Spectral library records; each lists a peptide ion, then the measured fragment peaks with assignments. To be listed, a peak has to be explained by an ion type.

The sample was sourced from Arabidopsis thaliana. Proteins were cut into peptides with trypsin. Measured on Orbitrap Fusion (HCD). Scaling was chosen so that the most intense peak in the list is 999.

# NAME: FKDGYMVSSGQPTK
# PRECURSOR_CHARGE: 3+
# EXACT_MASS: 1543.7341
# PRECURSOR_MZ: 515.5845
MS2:
101.0709 : 44 (imm(Q))
104.0524 : 202 (imm(M))
120.0804 : 186 (imm(F))
129.1019 : 269 (y1-H2O)
136.0756 : 272 (imm(Y))
147.0765 : 63 (int. SS-CO)
147.1126 : 109 (y1)
175.0713 : 114 (int. SS)
199.1075 : 138 (int. PT)
248.1596 : 86 (y2)
276.1694 : 62 (b2)
309.1685 : 53 (y6 2+)
327.2023 : 96 (y3-H2O)
336.1195 : 254 (int. DGY)
345.2137 : 999 (y3)
391.1948 : 78 (b3)
456.2506 : 69 (y4-NH3)
467.1614 : 120 (int. DGYM)
530.2966 : 336 (y5)
611.2841 : 129 (b5)
617.3252 : 288 (y6)
686.3407 : 63 (y7-H2O)
704.3588 : 901 (y7)
742.3226 : 325 (b6)
803.4247 : 142 (y8)
804.4302 : 147 (y8 iso1)
Estimated confidence: confident, 99%

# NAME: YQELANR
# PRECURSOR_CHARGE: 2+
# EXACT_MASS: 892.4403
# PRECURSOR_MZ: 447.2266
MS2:
86.0961 : 186 (imm(L/I))
101.0705 : 41 (imm(Q))
112.0862 : 27 (imm(R-NH3))
136.0754 : 999 (imm(Y))
175.1186 : 163 (y1)
272.1356 : 57 (y2-NH3)
275.1018 : 57 (b2-NH3)
289.1628 : 41 (y2)
292.1300 : 134 (b2)
356.6903 : 119 (y6-H2O 2+)
360.1990 : 120 (y3)
438.2209 : 27 (prec-H2O 2+)
456.2569 : 27 (y4-NH3)
473.2830 : 190 (y4)
584.3131 : 56 (y5-H2O)
585.3016 : 29 (y5-NH3)
602.3257 : 579 (y5)
713.3577 : 195 (y6-NH3)
730.3843 : 103 (y6)
Estimated confidence: confident, 99%

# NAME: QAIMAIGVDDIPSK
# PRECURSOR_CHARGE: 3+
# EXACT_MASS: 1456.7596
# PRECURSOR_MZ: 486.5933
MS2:
104.0523 : 29 (imm(M))
129.1015 : 262 (y1-H2O)
130.0853 : 25 (y1-NH3)
143.1170 : 26 (int. IG-CO)
147.1120 : 85 (y1)
157.0963 : 83 (y3-H2O 2+)
157.1328 : 32 (int. AI-CO)
171.1119 : 28 (int. IG)
182.0919 : 32 (b2-H2O)
185.0914 : 55 (int. PS)
185.1274 : 45 (int. AI)
200.1023 : 79 (b2)
203.0843 : 22 (int. MA)
215.1012 : 21 (int. VD)
216.1334 : 29 (y2-H2O)
231.0594 : 20 (int. DD)
234.1440 : 146 (y2)
242.1491 : 24 (int. AIG)
272.1233 : 31 (int. GVD)
295.1762 : 56 (b3-H2O)
296.1595 : 64 (b3-NH3)
313.1864 : 230 (b3)
316.1677 : 67 (int. AIM)
330.1281 : 26 (int. VDD)
331.1967 : 999 (y3)
344.1449 : 26 (int. DDI)
387.1500 : 79 (int. GVDD)
387.2051 : 84 (y7 2+)
426.2155 : 59 (b4-H2O)
427.1999 : 94 (b4-NH3)
444.2240 : 59 (b4)
444.2806 : 177 (y4)
497.2524 : 102 (b5-H2O)
498.2407 : 79 (b5-NH3)
515.2639 : 221 (b5)
559.3071 : 89 (y5)
656.3203 : 20 (y6-H2O)
667.3605 : 36 (b7-H2O)
674.3337 : 474 (y6)
685.3666 : 59 (b7)
773.4021 : 42 (y7)
830.4233 : 192 (y8)
Estimated confidence: confident, 99%